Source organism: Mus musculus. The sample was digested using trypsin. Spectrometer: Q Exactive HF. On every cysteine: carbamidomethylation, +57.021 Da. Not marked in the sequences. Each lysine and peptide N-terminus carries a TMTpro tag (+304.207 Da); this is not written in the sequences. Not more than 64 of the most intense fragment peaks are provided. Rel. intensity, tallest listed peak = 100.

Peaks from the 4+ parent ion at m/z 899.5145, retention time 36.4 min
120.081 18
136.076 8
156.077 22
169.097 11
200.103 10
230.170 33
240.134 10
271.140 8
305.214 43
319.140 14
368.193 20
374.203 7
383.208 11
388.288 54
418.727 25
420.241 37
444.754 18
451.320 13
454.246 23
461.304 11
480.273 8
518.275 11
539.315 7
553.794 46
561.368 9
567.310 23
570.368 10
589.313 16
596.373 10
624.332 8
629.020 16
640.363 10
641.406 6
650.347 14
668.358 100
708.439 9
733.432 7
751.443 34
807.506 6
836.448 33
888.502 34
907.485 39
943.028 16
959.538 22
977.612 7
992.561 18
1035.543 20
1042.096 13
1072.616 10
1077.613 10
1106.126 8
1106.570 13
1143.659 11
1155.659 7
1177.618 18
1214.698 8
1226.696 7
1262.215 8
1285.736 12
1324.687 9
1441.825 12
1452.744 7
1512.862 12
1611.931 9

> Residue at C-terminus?
Histidine, symbol H.

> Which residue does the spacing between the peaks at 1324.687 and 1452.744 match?
Difference 128.057, in line with glutamine (Q) (residue mass 128.059).

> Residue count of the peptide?
26 amino acid residues.

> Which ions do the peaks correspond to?
156.08 y1, 319.14 y2, 751.44 y3, 888.50 y4, 444.75 y4²⁺, 959.54 y5, 480.27 y5²⁺, 1072.62 y6, 1143.66 y7, 1214.70 y8, 1285.74 y9, 1441.83 y11, 1512.86 y12, 1611.93 y13, 420.24 b1, 567.31 b2, 668.36 b3, 836.45 b5, 907.49 b6, 1035.54 b7, 1177.62 b9, 1324.69 b10, 1452.74 b11, 943.03 b12²⁺, 992.56 b13²⁺, 1042.10 b14²⁺, 1077.61 b15²⁺, 1106.13 b16²⁺, 1155.66 b17²⁺, 1226.70 b19²⁺, 1262.22 b20²⁺, 733.43 y3-H2O, 650.35 b3-H2O, 539.32 a2, 640.36 a3, 169.10 internal PA, 200.10 internal AQ, 240.13 internal PAA, 271.14 internal AAQ, 368.19 internal PAAQ, 561.37 internal QK, 570.37 internal HK, 596.37 internal KY, 641.41 internal AHK, 708.44 internal FQK, 807.51 internal FQKV, 120.08 F immonium, 136.08 Y immonium, 305.21 tag ion

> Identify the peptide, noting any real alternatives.
DFTPAAQAAFQKVVAGVAAALAHKYH
Reliability: 99%
Next best: -

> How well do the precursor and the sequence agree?
-0.1 ppm, based on a calculated m/z of 899.5146.

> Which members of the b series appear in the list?
b1, b2, b3, b5, b6, b7, b9, b10, b11, b12, b13, b14, b15, b16, b17, b19 and b20.